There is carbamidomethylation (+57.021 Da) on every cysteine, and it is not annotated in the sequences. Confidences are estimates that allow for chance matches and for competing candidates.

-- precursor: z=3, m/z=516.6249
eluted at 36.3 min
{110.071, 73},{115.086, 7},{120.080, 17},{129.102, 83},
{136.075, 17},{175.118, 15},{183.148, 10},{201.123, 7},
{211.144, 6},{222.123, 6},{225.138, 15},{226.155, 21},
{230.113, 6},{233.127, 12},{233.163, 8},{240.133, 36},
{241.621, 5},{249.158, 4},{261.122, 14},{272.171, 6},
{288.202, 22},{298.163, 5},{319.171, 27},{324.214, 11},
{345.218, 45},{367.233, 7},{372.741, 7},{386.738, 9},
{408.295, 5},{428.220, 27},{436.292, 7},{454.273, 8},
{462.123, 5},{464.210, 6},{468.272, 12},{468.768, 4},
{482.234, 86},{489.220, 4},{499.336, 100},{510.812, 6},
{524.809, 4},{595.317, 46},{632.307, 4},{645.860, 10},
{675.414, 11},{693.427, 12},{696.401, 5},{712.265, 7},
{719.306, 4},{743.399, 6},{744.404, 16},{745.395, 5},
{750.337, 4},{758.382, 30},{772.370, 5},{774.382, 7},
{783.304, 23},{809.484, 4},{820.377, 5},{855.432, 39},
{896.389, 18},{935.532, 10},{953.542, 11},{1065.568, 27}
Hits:
1. EKPKPIPYIYGSR, very strong
Modified residues: none
Molecular formula: C73H114N18O19
Precursor mass error: +1.4 ppm
Bonds covered: 8 of 12
Source protein: Glucose-6-phosphate 1-dehydrogenase (G6PD, P11413)
Protein positions: 475-487
Organism: Homo sapiens
Observed mass: 1546.853 Da
Peak assignments:
136.075 immonium Y
175.118 y(1)
183.148 internal PI-CO
211.144 internal PI
226.155 internal KP
233.127 internal PY-CO
240.133 b(2)-H2O
241.621 y(4)++
261.122 internal PY
298.163 y(5)++
319.171 y(3)
386.738 b(7)-H2O++
428.220 y(7)++
436.292 internal PKPI
468.272 b(8)-H2O++
482.234 y(4)
524.809 b(9)-H2O++
595.317 y(5)
645.860 y(11)++
675.414 b(6)-H2O
693.427 b(6)
696.401 internal PKPIPY
758.382 y(6)
855.432 y(7)
935.532 b(8)-H2O
953.542 b(8)
1065.568 y(9)

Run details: The sample under study is from Homo sapiens. Recorded for this sample: strain: HEK293T; material: immunoprecipitated Flag-tagged G6PD (gel band); extract: anti-Flag immunoprecipitation, in-gel tryptic digest. Enzyme used for proteolysis: trypsin. Mass spectrometer Q Exactive, fragmentation HCD.